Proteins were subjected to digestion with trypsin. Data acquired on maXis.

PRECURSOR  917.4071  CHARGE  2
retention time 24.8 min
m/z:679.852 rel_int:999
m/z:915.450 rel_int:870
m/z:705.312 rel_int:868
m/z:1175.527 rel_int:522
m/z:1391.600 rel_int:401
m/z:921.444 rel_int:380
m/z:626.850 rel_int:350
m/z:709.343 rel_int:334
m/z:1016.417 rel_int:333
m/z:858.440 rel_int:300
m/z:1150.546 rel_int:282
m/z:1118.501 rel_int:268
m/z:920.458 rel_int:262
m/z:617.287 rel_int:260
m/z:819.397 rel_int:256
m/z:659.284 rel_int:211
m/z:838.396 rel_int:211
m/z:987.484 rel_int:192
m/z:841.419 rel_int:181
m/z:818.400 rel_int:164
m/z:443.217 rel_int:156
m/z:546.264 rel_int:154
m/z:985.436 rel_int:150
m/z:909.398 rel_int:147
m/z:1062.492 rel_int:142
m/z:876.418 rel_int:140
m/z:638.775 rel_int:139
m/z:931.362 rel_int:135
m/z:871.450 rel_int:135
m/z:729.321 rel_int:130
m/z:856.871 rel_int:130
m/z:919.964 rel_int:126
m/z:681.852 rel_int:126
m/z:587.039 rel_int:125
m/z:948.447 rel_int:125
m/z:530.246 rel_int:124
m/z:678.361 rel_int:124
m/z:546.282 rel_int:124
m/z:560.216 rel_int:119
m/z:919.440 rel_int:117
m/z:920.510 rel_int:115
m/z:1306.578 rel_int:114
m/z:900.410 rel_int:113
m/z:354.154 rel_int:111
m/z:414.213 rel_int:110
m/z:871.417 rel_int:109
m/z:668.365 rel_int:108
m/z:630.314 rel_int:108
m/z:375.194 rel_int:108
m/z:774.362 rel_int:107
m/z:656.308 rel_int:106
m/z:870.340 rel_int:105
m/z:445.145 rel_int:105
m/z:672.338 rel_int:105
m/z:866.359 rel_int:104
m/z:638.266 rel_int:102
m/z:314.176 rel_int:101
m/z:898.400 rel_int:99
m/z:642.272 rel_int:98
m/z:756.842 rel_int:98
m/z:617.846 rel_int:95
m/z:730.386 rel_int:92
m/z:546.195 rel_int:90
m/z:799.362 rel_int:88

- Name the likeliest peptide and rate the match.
  1. VVDESEGGNEISNEEAR: very high, 99%

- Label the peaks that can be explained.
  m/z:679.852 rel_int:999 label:?
m/z:915.450 rel_int:870 label:?
m/z:705.312 rel_int:868 label:y6
m/z:1175.527 rel_int:522 label:y11
m/z:1391.600 rel_int:401 label:y13
m/z:921.444 rel_int:380 label:?
m/z:626.850 rel_int:350 label:?
m/z:709.343 rel_int:334 label:?
m/z:1016.417 rel_int:333 label:b10
m/z:858.440 rel_int:300 label:?
m/z:1150.546 rel_int:282 label:?
m/z:1118.501 rel_int:268 label:y10
m/z:920.458 rel_int:262 label:?
m/z:617.287 rel_int:260 label:?
m/z:819.397 rel_int:256 label:?
m/z:659.284 rel_int:211 label:b6
m/z:838.396 rel_int:211 label:?
m/z:987.484 rel_int:192 label:?
m/z:841.419 rel_int:181 label:?
m/z:818.400 rel_int:164 label:y7
m/z:443.217 rel_int:156 label:b4
m/z:546.264 rel_int:154 label:?
m/z:985.436 rel_int:150 label:?
m/z:909.398 rel_int:147 label:?
m/z:1062.492 rel_int:142 label:?
m/z:876.418 rel_int:140 label:?
m/z:638.775 rel_int:139 label:?
m/z:931.362 rel_int:135 label:?
m/z:871.450 rel_int:135 label:?
m/z:729.321 rel_int:130 label:?
m/z:856.871 rel_int:130 label:?
m/z:919.964 rel_int:126 label:?
m/z:681.852 rel_int:126 label:?
m/z:587.039 rel_int:125 label:?
m/z:948.447 rel_int:125 label:?
m/z:530.246 rel_int:124 label:b5
m/z:678.361 rel_int:124 label:?
m/z:546.282 rel_int:124 label:?
m/z:560.216 rel_int:119 label:?
m/z:919.440 rel_int:117 label:?
m/z:920.510 rel_int:115 label:?
m/z:1306.578 rel_int:114 label:?
m/z:900.410 rel_int:113 label:?
m/z:354.154 rel_int:111 label:?
m/z:414.213 rel_int:110 label:?
m/z:871.417 rel_int:109 label:?
m/z:668.365 rel_int:108 label:?
m/z:630.314 rel_int:108 label:?
m/z:375.194 rel_int:108 label:y3
m/z:774.362 rel_int:107 label:?
m/z:656.308 rel_int:106 label:?
m/z:870.340 rel_int:105 label:b9-NH3
m/z:445.145 rel_int:105 label:?
m/z:672.338 rel_int:105 label:?
m/z:866.359 rel_int:104 label:?
m/z:638.266 rel_int:102 label:?
m/z:314.176 rel_int:101 label:b3
m/z:898.400 rel_int:99 label:?
m/z:642.272 rel_int:98 label:?
m/z:756.842 rel_int:98 label:?
m/z:617.846 rel_int:95 label:?
m/z:730.386 rel_int:92 label:?
m/z:546.195 rel_int:90 label:?
m/z:799.362 rel_int:88 label:?

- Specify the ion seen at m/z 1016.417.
  m/z 1016.417 is due to b10, that is, the first 10 residues (VVDESEGGNE), charge 1+.